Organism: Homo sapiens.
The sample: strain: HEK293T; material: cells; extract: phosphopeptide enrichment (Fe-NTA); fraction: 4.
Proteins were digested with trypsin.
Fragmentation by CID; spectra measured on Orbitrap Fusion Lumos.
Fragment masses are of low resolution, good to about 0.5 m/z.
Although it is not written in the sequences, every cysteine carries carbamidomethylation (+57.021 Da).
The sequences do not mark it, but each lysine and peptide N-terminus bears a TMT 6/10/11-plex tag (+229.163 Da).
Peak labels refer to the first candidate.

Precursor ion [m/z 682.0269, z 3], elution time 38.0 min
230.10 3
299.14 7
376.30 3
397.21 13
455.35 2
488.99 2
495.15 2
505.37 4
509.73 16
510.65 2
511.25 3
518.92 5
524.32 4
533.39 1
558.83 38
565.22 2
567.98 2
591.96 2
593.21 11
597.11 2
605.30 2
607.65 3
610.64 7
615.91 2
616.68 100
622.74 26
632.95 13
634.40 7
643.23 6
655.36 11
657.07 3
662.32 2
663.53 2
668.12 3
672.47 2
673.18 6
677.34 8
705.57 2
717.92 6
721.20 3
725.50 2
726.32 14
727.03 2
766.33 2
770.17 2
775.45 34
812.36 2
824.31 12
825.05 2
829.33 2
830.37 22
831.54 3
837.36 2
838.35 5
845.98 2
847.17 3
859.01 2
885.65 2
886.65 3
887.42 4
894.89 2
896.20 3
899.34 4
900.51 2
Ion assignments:
376.30,y(1)
505.37,y(2)
634.40,y(3)
830.37,y(5)
726.32,y(8) 2+
824.31,y(10) 2+
397.21,b(1)
593.21,b(3)
524.32,b(5) 2+
558.83,b(6)-H3PO4 2+
657.07,b(8)-H3PO4 2+
775.45,y(10)-H3PO4 2+ or y(9) 2+
831.54,y(5) isotope
Candidates, best first:
1) S(+79.97)PVPKS(+79.97)PVEEK (almost certain)
Chemical formula: C77[13C]12H151N16[15N]3O30P2
Precursor mass error: -3.6 ppm
Share of listed intensity explained: 36%
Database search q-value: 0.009
Species: Homo sapiens
Measured neutral mass: 2043.059 Da